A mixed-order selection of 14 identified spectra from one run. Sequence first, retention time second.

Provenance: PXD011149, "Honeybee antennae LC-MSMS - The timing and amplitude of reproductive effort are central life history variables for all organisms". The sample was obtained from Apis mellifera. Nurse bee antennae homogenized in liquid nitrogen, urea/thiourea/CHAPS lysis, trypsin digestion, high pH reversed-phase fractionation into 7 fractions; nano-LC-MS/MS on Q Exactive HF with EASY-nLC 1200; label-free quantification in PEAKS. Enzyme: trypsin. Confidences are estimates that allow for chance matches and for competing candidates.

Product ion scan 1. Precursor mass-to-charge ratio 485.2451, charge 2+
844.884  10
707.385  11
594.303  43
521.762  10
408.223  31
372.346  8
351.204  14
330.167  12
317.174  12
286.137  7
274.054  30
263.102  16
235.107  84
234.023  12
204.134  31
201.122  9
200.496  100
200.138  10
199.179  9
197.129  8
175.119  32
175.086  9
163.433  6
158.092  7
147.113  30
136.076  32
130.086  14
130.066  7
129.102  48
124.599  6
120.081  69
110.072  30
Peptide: DFIWGFGK, 85%; else DFLWGFGK, 10%
Assigned peaks for the leading candidate: 235.107 -> a2+ | 120.081 -> immonium F | 129.102 -> y1-H2O+ | 594.303 -> y5+ | 408.223 -> y4+ | 204.134 -> y2+ | 147.113 -> y1+ | 263.102 -> b2+ | 130.086 -> y1-NH3+ | 351.204 -> y3+ | 707.385 -> y6+
Elution time: 75.1 minutes

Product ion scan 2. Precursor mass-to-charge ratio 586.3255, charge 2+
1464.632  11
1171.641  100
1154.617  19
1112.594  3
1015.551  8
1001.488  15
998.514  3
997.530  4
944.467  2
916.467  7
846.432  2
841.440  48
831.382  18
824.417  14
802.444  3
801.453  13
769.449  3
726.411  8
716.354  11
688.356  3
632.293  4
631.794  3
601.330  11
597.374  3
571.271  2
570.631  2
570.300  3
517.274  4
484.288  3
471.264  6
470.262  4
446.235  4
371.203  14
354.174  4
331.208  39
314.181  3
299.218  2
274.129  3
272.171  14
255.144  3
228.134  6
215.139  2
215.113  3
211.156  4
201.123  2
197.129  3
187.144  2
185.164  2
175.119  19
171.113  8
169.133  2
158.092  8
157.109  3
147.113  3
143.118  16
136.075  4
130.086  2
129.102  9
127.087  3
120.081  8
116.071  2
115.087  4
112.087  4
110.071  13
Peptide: RVDLIEDVGR, 99%
Assigned peaks: 1171.641 -> prec+ | 841.440 -> b7+ | 331.208 -> y3+ | 175.119 -> y1+ | 371.203 -> b3+ | 824.417 -> b7-NH3+ | 801.453 -> y7+ | 1015.551 -> y9+ | 158.092 -> y1-NH3+ | 726.411 -> b6+ | 916.467 -> y8+ | 446.235 -> y4+ | 354.174 -> b3-NH3+ | 997.530 -> b9+ | 112.087 -> immonium R-NH3 | 597.374 -> b5+ | 688.356 -> y6+ | 215.113 -> y2-NH3+ | 484.288 -> b4+ | 314.181 -> y3-NH3+ | 157.109 -> y1-H2O+ | 998.514 -> y9-NH3+
Elution time: 37.2 minutes

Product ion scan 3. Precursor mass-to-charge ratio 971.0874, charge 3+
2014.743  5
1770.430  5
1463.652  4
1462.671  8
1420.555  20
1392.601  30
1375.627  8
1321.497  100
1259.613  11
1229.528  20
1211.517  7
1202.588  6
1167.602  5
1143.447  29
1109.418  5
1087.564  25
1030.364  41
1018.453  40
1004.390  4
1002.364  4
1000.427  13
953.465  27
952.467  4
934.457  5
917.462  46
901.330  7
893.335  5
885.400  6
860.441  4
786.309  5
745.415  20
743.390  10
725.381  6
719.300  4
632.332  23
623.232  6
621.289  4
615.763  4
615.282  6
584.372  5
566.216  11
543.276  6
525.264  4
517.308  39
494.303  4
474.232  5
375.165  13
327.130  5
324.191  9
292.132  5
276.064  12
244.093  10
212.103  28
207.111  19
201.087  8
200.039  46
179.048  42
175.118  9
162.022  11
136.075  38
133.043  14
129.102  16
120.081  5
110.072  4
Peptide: EAVKDTVC(cam)DPNYVVPDSEHGYDEIC(cam), 99%
Assigned peaks: 1321.497 -> y11+ | 179.048 -> y1+ | 1018.453 -> b9+ | 136.075 -> immonium Y | 1392.601 -> b12+ | 1420.555 -> y12+ | 1229.528 -> b11+ | 133.043 -> immonium C(cam) | 1000.427 -> b9-H2O+ | 375.165 -> internal PNY | 566.216 -> internal PDSEH | 743.390 -> b7+ | 201.087 -> b2+ | 725.381 -> b7-H2O+ | 543.276 -> b5+ | 885.400 -> b8-H2O+ | 615.282 -> b11++ | 1109.418 -> y9+ | 327.130 -> internal DPN | 474.232 -> internal PNYV | 292.132 -> y2+ | 893.335 -> y7+ | 110.072 -> immonium H | 525.264 -> b5-H2O+
Elution time: 50.0 minutes

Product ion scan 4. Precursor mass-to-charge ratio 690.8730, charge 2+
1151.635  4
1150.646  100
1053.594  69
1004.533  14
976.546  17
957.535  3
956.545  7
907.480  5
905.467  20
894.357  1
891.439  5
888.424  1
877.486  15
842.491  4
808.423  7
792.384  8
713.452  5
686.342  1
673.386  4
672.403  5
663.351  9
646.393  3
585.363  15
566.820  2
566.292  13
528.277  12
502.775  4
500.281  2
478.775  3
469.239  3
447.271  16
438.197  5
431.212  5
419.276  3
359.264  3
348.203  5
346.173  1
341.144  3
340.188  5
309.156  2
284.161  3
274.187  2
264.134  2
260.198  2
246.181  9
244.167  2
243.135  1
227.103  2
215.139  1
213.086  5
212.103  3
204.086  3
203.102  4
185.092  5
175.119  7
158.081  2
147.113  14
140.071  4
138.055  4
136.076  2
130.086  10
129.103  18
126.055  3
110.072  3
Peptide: ETPPNEKPEIVK, 99%
Assigned peaks: 1150.646 -> y10+ | 1053.594 -> y9+ | 129.103 -> y1-H2O+ | 585.363 -> y5+ | 147.113 -> y1+ | 566.292 -> internal PPNEK | 130.086 -> y1-NH3+ | 246.181 -> y2+ | 663.351 -> internal PPNEKP | 956.545 -> y8+ | 438.197 -> internal PPNE | 213.086 -> b2-H2O+ | 713.452 -> y6+ | 340.188 -> internal PEI | 842.491 -> y7+ | 203.102 -> a2+ | 469.239 -> internal PNEK | 341.144 -> internal PNE | 359.264 -> y3+ | 212.103 -> internal PN | 478.775 -> y8++ | 309.156 -> internal PPN | 227.103 -> internal PE | 566.820 -> y10-H2O++ | 215.139 -> internal EI-CO | 243.135 -> internal EI
Elution time: 11.4 minutes

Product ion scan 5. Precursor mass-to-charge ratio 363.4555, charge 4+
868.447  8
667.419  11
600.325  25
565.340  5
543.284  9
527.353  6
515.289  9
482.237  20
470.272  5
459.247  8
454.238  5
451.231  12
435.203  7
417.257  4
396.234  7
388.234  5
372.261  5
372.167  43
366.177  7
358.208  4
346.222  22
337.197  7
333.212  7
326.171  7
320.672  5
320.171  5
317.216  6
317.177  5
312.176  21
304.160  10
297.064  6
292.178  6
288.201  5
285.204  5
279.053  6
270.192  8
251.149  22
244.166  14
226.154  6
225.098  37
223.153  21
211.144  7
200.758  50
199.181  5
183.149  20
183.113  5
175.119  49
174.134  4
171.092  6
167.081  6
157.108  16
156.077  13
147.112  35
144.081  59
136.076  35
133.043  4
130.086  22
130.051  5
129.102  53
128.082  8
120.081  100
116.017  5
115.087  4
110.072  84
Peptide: RKEEPIDLHSVK, 99%
Assigned peaks: 110.072 -> immonium H | 129.102 -> y1-H2O+ | 147.112 -> y1+ | 130.086 -> y1-NH3+ | 515.289 -> a4+ | 543.284 -> b4+ | 868.447 -> b7+ | 333.212 -> y3+ | 396.234 -> b3-H2O+ | 292.178 -> y5++ | 470.272 -> y4+ | 285.204 -> b2+ | 565.340 -> y5-H2O+ | 320.672 -> b5++
Elution time: 45.6 minutes

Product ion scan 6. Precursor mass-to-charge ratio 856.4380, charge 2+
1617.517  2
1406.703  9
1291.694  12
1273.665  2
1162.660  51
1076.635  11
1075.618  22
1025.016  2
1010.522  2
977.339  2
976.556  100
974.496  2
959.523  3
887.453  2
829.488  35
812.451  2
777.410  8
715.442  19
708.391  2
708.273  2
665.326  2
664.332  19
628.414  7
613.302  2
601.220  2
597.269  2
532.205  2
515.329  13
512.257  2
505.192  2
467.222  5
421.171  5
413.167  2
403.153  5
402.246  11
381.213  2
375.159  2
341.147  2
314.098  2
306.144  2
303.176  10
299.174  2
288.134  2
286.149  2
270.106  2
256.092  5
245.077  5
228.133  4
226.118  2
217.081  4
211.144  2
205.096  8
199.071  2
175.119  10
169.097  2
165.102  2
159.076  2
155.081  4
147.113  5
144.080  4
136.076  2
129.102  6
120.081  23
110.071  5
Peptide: FGTDESVFNSILVQR, 99%
Assigned peaks: 976.556 -> y8+ | 1162.660 -> y10+ | 829.488 -> y7+ | 120.081 -> immonium F | 1075.618 -> y9+ | 715.442 -> y6+ | 515.329 -> y4+ | 1291.694 -> y11+ | 402.246 -> y3+ | 175.119 -> y1+ | 303.176 -> y2+ | 205.096 -> b2+ | 628.414 -> y5+ | 421.171 -> b4+ | 245.077 -> internal DE | 228.133 -> internal VQ | 217.081 -> internal TD | 959.523 -> y8-NH3+ | 199.071 -> internal TD-H2O | 159.076 -> internal GT | 532.205 -> b5-H2O+ | 812.451 -> y7-NH3+ | 286.149 -> y2-NH3+ | 288.134 -> b3-H2O+ | 306.144 -> b3+
Probably co-isolated: NFIHYSETGLDGPDQILPADSFK (3+), giving 147.113 -> y1+ | 381.213 -> y3+ | 512.257 -> b4+ | 664.332 -> y6+ | 777.410 -> y7+
Elution time: 77.5 minutes

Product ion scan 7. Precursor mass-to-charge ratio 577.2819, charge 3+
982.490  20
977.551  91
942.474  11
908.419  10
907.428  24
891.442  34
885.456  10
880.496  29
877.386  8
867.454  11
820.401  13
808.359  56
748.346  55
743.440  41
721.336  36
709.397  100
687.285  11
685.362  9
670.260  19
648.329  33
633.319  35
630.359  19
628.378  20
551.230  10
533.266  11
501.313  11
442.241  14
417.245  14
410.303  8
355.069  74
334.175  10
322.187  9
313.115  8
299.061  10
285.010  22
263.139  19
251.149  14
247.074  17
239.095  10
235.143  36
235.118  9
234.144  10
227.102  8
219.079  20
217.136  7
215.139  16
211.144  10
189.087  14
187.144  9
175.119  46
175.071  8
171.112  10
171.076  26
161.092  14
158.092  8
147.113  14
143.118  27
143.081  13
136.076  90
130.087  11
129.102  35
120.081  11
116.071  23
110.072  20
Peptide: STSSSDSTPHLEVINR, 99%
Assigned peaks: 977.551 -> y8+ | 175.119 -> y1+ | 743.440 -> y6+ | 721.336 -> b14++ | 880.496 -> y7+ | 171.076 -> b2-H2O+ | 110.072 -> immonium H | 630.359 -> y5+ | 161.092 -> a2+ | 189.087 -> b2+ | 501.313 -> y4+ | 158.092 -> y1-NH3+
Probably co-isolated: QGHSYNYEDSEIER (3+), giving 417.245 -> y3+ | 633.319 -> y5+ | 687.285 -> b6+ | 748.346 -> y6+ | 877.386 -> y7+
Elution time: 21.4 minutes

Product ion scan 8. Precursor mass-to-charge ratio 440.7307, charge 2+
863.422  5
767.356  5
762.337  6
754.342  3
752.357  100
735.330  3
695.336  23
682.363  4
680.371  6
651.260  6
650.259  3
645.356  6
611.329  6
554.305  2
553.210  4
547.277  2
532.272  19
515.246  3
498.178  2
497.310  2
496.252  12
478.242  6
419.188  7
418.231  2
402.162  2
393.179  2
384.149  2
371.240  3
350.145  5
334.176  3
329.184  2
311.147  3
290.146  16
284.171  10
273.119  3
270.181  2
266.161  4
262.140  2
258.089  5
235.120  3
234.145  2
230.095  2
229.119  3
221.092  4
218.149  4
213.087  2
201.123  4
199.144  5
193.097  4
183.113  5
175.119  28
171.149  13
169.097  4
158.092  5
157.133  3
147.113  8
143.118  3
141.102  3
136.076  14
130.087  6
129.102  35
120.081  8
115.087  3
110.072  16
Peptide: KGYLEDR, 99%
Assigned peaks: 752.357 -> y6+ | 175.119 -> y1+ | 695.336 -> y5+ | 532.272 -> y4+ | 290.146 -> y2+ | 136.076 -> immonium Y | 419.188 -> y3+ | 158.092 -> y1-NH3+ | 221.092 -> internal GY | 193.097 -> internal GY-CO | 169.097 -> b2-NH3+ | 735.330 -> y6-NH3+ | 515.246 -> y4-NH3+ | 273.119 -> y2-NH3+ | 334.176 -> internal GYL | 402.162 -> y3-NH3+
Elution time: 11.2 minutes

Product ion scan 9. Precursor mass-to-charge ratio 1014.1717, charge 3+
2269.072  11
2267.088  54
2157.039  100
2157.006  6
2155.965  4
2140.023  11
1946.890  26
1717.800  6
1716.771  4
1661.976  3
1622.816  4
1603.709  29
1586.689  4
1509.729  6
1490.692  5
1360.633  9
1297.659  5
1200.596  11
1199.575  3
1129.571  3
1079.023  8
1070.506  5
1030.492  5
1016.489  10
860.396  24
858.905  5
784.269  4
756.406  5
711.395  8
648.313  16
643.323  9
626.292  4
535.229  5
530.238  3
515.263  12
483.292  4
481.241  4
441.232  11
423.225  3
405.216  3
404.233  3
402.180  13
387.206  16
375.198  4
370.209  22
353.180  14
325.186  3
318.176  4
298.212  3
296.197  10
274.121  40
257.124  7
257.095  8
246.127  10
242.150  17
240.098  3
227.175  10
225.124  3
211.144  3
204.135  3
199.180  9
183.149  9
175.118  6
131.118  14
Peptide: LC(cam)LQQLQPITEINEC(cam)ALRPDIC(cam)GNGK, 99%
Assigned peaks: 2157.039 -> y19+ | 2267.088 -> y20-H2O+ | 274.121 -> b2+ | 1603.709 -> y14+ | 1946.890 -> y17+ | 860.396 -> y8+ | 370.209 -> internal LQQ | 242.150 -> internal LQ | 648.313 -> y6+ | 387.206 -> b3+ | 402.180 -> internal C(cam)LQ | 515.263 -> b4+ | 441.232 -> internal PITE | 1200.596 -> y11+ | 2140.023 -> y19-NH3+ | 1016.489 -> y9+ | 246.127 -> a2+ | 643.323 -> b5+ | 183.149 -> internal PI-CO | 1360.633 -> y12+ | 1079.023 -> y19++ | 257.124 -> internal QQ | 1030.492 -> y18++ | 1070.506 -> y19-NH3++ | 756.406 -> b6+ | 858.905 -> y15++ | 535.229 -> y5+ | 1586.689 -> y14-NH3+ | 626.292 -> b5-NH3+ | 375.198 -> y4+ | 483.292 -> internal LQQL | 318.176 -> y3+ | 1199.575 -> y21++ | 1129.571 -> y10+ | 530.238 -> internal C(cam)LQQ | 211.144 -> internal PI | 204.135 -> y2+
Elution time: 79.7 minutes

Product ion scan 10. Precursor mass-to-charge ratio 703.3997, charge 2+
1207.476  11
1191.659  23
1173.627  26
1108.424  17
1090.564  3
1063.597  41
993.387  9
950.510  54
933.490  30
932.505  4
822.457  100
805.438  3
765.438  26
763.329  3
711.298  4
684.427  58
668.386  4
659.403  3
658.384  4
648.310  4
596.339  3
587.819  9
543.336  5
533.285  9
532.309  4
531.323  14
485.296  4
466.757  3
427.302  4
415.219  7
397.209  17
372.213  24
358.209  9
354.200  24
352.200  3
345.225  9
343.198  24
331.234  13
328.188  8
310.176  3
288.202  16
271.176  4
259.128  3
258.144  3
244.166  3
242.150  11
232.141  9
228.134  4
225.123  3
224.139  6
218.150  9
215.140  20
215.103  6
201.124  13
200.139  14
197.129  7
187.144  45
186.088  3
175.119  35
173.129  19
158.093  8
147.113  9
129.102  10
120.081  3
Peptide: TIQLQGPHSVIGR, 99%
Assigned peaks: 822.457 -> y8+ | 950.510 -> y9+ | 187.144 -> a2+ | 1063.597 -> y10+ | 175.119 -> y1+ | 933.490 -> y9-NH3+ | 765.438 -> y7+ | 343.198 -> b3+ | 1191.659 -> y11+ | 215.140 -> b2+ | 531.323 -> y5+ | 242.150 -> internal IQ | 232.141 -> y2+ | 345.225 -> y3+ | 587.819 -> y11-NH3++ | 158.093 -> y1-NH3+ | 197.129 -> b2-H2O+ | 668.386 -> y6+ | 532.309 -> y10++ | 932.505 -> y9-H2O+ | 805.438 -> y8-NH3+ | 466.757 -> y9-H2O++ | 596.339 -> y11++ | 186.088 -> internal QG
Probably co-isolated: SIVDDDDDFNPR (2+), giving 201.124 -> b2+ | 415.219 -> b4+ | 533.285 -> y4+ | 648.310 -> y5+ | 993.387 -> y8+ | 1108.424 -> y9+
Elution time: 29.0 minutes

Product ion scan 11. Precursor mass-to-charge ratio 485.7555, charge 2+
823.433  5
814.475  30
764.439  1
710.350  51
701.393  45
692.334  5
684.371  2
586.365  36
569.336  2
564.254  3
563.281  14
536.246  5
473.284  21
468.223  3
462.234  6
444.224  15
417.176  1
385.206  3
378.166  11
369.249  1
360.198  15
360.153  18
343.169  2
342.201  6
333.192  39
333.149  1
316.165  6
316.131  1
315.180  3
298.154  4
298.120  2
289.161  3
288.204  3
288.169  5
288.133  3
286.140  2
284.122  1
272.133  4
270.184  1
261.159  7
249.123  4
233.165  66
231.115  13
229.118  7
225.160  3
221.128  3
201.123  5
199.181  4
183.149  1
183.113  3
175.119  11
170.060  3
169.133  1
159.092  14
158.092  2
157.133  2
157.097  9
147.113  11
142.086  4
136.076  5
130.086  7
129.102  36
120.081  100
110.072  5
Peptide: FIFTEWK, 99%
Assigned peaks: 120.081 -> immonium F | 233.165 -> a2+ | 710.350 -> y5+ | 333.192 -> y2+ | 129.102 -> y1-H2O+ | 360.153 -> internal FTE-H2O | 444.224 -> y3-H2O+ | 159.092 -> immonium W | 563.281 -> y4+ | 231.115 -> internal FT-H2O | 378.166 -> internal FTE | 147.113 -> y1+ | 130.086 -> y1-NH3+ | 261.159 -> b2+ | 316.165 -> y2-NH3+ | 462.234 -> y3+ | 823.433 -> y6+ | 692.334 -> y5-H2O+ | 249.123 -> internal FT | 221.128 -> internal FT-CO | 315.180 -> y2-H2O+ | 288.133 -> internal EW-CO | 298.120 -> internal EW-H2O | 316.131 -> internal EW | 417.176 -> internal TEW
Elution time: 59.8 minutes

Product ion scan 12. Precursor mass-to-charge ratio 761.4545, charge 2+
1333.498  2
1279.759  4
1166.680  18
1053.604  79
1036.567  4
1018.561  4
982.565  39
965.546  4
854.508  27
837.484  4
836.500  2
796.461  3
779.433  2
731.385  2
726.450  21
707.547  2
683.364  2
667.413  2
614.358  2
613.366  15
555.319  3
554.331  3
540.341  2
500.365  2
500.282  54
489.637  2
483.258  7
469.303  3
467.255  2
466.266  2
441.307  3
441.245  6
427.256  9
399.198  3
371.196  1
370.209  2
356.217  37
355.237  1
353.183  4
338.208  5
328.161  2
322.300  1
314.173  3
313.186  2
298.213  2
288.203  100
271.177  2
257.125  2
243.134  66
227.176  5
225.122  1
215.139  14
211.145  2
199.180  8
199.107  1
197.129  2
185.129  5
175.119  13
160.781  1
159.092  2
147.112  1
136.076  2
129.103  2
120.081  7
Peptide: LELIAQQLIPDIR, 99%
Assigned peaks: 288.203 -> y2+ | 1053.604 -> y9+ | 243.134 -> b2+ | 500.282 -> y4+ | 982.565 -> y8+ | 356.217 -> b3+ | 854.508 -> y7+ | 726.450 -> y6+ | 1166.680 -> y10+ | 613.366 -> y5+ | 215.139 -> a2+ | 175.119 -> y1+ | 427.256 -> internal ELIA | 199.180 -> internal LI-CO | 483.258 -> y4-NH3+ | 441.245 -> internal IAQQ | 185.129 -> internal IA | 227.176 -> internal LI | 338.208 -> b3-H2O+ | 965.546 -> y8-NH3+ | 837.484 -> y7-NH3+ | 441.307 -> a4+ | 469.303 -> b4+ | 796.461 -> b7+ | 271.177 -> y2-NH3+ | 328.161 -> internal AQQ | 313.186 -> internal IAQ | 836.500 -> y7-H2O+ | 779.433 -> b7-NH3+ | 298.213 -> internal LIA | 211.145 -> internal IP | 370.209 -> internal QQL | 540.341 -> b5+ | 257.125 -> internal QQ | 225.122 -> b2-H2O+
Elution time: 88.1 minutes

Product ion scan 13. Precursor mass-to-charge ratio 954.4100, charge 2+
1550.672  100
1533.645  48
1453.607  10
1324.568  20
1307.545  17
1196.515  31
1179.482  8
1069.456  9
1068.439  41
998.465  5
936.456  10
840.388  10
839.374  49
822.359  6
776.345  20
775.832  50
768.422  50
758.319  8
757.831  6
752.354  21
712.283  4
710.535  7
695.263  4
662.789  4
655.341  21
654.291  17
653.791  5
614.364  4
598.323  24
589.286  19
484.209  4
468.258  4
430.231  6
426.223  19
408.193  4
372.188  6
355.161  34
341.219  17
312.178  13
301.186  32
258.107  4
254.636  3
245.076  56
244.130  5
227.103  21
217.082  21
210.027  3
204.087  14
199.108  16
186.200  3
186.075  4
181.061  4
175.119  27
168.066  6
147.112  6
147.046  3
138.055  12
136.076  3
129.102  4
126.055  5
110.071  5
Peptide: DELPEQQNDSYYNHR, 99%
Assigned peaks: 1550.672 -> y12+ | 245.076 -> b2+ | 775.832 -> y12++ | 839.374 -> y6+ | 1533.645 -> y12-NH3+ | 1068.439 -> y8+ | 355.161 -> internal PEQ | 1196.515 -> y9+ | 175.119 -> y1+ | 752.354 -> y5+ | 227.103 -> internal PE | 217.082 -> a2+ | 1324.568 -> y10+ | 589.286 -> y4+ | 426.223 -> y3+ | 1307.545 -> y10-NH3+ | 199.108 -> internal PE-CO | 312.178 -> y2+ | 840.388 -> b7+ | 1453.607 -> y11+ | 1069.456 -> b9+ | 1179.482 -> y9-NH3+ | 822.359 -> b7-H2O+ | 653.791 -> y10-H2O++ | 110.071 -> immonium H | 662.789 -> y10++ | 258.107 -> internal EQ | 136.076 -> immonium Y
Elution time: 20.3 minutes

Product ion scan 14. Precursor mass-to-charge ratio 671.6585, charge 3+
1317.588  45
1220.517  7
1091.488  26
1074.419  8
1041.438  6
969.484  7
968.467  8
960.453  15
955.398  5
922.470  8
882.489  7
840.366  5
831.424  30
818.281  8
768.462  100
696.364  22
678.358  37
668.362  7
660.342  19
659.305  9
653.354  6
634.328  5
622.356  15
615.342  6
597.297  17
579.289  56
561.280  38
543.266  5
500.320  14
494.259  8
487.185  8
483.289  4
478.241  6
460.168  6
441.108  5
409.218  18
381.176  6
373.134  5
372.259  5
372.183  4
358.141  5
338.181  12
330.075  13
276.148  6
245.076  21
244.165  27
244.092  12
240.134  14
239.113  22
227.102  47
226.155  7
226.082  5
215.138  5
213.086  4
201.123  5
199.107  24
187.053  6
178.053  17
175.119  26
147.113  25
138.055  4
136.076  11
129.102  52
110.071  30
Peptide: HTVASTVPEMESEDQKPK, 99%
Assigned peaks: 579.289 -> b6-H2O+ | 129.102 -> y1-H2O+ | 227.102 -> internal PE | 1317.588 -> y11+ | 678.358 -> b7-H2O+ | 110.071 -> immonium H | 831.424 -> y7+ | 244.165 -> y2+ | 1091.488 -> y9+ | 147.113 -> y1+ | 199.107 -> internal PE-CO | 696.364 -> b7+ | 239.113 -> b2+ | 245.076 -> internal ED | 409.218 -> b4+ | 597.297 -> b6+ | 960.453 -> y8+ | 500.320 -> y4+ | 338.181 -> b3+ | 244.092 -> internal DQ | 659.305 -> y11++ | 487.185 -> internal PEME | 922.470 -> b9+ | 226.155 -> y2-H2O+ | 460.168 -> internal SEDQ | 615.342 -> y5+ | 478.241 -> b5-H2O+ | 372.259 -> y3+ | 201.123 -> internal TV | 358.141 -> internal PEM | 373.134 -> internal EDQ | 483.289 -> y4-NH3+ | 372.183 -> internal DQK
Elution time: 21.3 minutes